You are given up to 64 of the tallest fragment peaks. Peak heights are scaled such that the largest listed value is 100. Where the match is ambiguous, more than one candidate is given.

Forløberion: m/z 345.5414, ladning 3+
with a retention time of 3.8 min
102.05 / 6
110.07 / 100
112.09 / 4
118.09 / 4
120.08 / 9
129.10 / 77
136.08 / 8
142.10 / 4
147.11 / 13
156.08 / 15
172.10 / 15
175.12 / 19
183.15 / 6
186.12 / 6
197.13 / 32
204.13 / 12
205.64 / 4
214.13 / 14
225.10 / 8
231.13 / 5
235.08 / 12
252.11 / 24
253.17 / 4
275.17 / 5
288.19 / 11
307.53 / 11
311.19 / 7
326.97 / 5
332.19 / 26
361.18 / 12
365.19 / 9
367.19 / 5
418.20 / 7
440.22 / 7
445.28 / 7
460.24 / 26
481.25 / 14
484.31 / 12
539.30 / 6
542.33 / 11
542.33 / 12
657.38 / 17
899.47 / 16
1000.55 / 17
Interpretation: NHLKPLGAGK 99%
PTMs: none
Molecular formula: C46H79N15O12
Calculated monoisotopic mass: 1033.6033 Da
Matched intensity: 49%
Cleavages seen: 9 of 9
Peaks accounted for: y(1) +K (147.11), y(2) +G (204.13), y(3) +A (275.17), y(4) +G (332.19), y(5) +L (445.28), y(6) +P (542.33), y(9)³⁺ +HLK (307.53), b(2) +NH (252.11), b(3) +L (365.19), y(1)-H2O (129.10), y(2)-H2O (186.12), b(2)-NH3 (235.08), imm. H (110.07)

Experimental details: The proteins underwent trypsin digestion.